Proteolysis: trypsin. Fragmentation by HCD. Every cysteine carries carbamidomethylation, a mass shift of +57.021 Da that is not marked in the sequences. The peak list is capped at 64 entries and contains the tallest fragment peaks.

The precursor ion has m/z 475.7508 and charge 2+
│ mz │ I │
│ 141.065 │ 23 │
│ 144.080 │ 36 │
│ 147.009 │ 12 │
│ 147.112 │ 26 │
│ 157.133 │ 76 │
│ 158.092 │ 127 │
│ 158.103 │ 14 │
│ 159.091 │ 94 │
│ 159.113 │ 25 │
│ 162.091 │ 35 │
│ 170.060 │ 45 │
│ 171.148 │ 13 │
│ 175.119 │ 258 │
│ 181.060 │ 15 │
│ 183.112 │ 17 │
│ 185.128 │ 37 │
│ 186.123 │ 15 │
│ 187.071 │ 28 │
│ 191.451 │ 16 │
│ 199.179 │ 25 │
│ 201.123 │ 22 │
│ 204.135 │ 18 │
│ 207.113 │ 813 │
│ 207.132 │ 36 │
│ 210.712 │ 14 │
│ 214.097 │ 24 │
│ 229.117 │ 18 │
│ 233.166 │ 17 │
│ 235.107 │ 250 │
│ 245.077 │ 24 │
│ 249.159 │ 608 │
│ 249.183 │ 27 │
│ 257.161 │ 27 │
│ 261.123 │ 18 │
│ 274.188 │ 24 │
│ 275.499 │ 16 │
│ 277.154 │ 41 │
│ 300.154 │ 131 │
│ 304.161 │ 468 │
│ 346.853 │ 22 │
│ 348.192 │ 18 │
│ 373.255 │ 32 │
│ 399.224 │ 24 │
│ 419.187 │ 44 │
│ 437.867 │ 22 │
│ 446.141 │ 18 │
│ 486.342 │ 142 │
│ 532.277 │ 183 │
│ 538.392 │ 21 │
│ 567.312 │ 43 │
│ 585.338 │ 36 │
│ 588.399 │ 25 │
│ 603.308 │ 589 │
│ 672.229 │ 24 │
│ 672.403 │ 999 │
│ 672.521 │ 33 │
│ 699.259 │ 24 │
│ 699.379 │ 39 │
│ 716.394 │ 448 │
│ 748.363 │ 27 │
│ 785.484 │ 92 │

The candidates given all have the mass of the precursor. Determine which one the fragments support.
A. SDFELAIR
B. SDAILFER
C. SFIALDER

C fits best. Per candidate, the matched b and y ions number 1 for A, 2 for B and 8 for C.

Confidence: 0.99
Interpreted peaks:
m/z 157.133: int. IA-28
m/z 158.092: y_1-17
m/z 175.119: y_1
m/z 185.128: int. IA
m/z 201.123: int. LD-28
m/z 207.113: a_2
m/z 229.117: int. LD
m/z 235.107: b_2
m/z 245.077: int. DE
m/z 300.154: int. ALD
m/z 304.161: y_2
m/z 348.192: b_3
m/z 419.187: y_3
m/z 532.277: y_4
m/z 603.308: y_5
m/z 716.394: y_6
Probable co-eluting peptide: YIGELVVR, charge 2, m/z 474.78; its peaks: y_2 274.188, b_2 277.154, y_3 373.255, y_4 486.342, y_6 672.403, y_7 785.484